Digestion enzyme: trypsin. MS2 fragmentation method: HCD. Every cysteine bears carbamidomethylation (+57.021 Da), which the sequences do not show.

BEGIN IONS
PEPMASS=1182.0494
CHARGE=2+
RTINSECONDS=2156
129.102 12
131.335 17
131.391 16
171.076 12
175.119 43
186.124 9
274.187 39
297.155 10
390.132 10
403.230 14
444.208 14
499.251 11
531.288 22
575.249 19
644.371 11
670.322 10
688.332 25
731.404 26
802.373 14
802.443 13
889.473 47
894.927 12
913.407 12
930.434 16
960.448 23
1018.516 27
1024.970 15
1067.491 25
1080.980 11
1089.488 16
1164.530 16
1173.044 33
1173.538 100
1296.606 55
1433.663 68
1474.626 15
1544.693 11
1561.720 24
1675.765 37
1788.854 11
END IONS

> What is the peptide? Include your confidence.
GKEEMLNQHDYESASLQEVR
Posterior probability: 0.99

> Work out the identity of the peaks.
y(1) 175.119
y(2) 274.187
y(3) 403.230
y(4) 531.288
y(5) 644.371
y(6) 731.404
y(7) 802.443
y(8) 889.473
y(9) 1018.516
y(11) 1296.606
y(12) 1433.663
y(13) 1561.720
y(14) 1675.765
y(15) 1788.854
y(15)++ 894.927
y(16)++ 960.448
y(17)++ 1024.970
y(18)++ 1089.488
b(2) 186.124
b(4) 444.208
b(5) 575.249
b(6) 688.332
b(7) 802.373
b(8) 930.434
b(9) 1067.491
b(12) 1474.626
y(13)-NH3 1544.693
y(18)-NH3++ 1080.980
b(3)-H2O 297.155
b(6)-H2O 670.322
b(8)-NH3 913.407
prec-H2O++ 1173.044
prec-NH3++ 1173.538
int. EEM 390.132

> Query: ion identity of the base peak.
It is prec-NH3++ at m/z 1173.538: the whole peptide after loss of ammonia.